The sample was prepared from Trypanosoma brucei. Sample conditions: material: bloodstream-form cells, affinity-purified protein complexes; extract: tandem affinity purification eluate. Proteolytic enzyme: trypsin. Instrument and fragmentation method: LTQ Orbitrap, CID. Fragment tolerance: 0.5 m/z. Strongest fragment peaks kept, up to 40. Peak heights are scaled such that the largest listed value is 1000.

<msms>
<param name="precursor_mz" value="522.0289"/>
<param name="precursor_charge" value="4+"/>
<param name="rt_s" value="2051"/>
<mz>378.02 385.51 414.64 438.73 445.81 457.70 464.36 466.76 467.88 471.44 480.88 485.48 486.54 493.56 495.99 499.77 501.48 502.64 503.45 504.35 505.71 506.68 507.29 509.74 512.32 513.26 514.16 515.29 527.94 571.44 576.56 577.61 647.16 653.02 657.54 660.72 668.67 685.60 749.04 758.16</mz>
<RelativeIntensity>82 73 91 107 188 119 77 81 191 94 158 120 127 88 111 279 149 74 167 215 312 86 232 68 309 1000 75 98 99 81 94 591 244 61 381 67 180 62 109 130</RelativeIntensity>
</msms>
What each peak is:
471.44,y8 2+
527.94,y9 2+
577.61,y10 2+
385.51,y10 3+
657.54,y11 2+
505.71,y14 3+
653.02,y18 3+
571.44,b5
685.60,b7
466.76,b9 2+
ID: KVLTEGGSC[Carbamidomethyl]VLM[Oxidation]SHLGRPK, 0.99
Modifications: carbamidomethylation on C9 and oxidation on M12
Chemical formula: C88H153N27O27S2
Monoisotopic mass: 2084.0871 Da
Error: -0.3 ppm
Share of listed intensity explained: 27%
Cleavages seen: 7 of 18
Observed mass: 2084.086 Da